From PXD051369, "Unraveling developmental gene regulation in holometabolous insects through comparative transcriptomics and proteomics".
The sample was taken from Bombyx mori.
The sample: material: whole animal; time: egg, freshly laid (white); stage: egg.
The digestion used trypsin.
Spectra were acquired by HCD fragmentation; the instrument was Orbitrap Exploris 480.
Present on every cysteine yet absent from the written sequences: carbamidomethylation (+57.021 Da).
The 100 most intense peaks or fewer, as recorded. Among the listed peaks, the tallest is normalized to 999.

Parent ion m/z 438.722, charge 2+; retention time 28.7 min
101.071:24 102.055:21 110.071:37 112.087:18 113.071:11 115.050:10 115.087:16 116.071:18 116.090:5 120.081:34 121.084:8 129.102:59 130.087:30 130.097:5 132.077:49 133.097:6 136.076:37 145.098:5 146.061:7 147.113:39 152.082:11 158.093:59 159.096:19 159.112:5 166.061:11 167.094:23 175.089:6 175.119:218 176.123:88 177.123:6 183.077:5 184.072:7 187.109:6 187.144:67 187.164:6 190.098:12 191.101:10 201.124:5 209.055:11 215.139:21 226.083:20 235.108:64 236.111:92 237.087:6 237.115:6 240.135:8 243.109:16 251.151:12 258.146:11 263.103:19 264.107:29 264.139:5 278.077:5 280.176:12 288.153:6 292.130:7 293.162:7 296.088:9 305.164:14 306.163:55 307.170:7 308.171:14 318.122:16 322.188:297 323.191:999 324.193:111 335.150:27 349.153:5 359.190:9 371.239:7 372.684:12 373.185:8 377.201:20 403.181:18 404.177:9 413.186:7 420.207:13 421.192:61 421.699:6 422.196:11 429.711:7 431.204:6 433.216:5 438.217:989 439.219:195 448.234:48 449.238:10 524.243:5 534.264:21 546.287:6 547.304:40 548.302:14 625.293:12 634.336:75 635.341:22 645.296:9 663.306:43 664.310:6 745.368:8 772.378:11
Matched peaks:
y1 +R	175.119
y2 +C	335.150
y3 +I	448.234
y4 +V	547.304
y5 +S	634.336
b2 +NQ	243.109
y1-17	158.093
y2-17	318.122
y3-17	431.204
y6-17	745.368
b2-17	226.083
imm Q	101.071
imm R-17	112.087
y1-17 M+1	159.096
y3 M+1	449.238
y5 M+1	635.341
Peptide candidates:
#1 NQSVICR [high, 99%]
Theoretical neutral mass: 875.4283 Da
Backbone bonds with an ion: 5 of 6
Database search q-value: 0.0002
Precursor neutral mass: 875.429 Da
Order not shown by the fragments: N1-Q2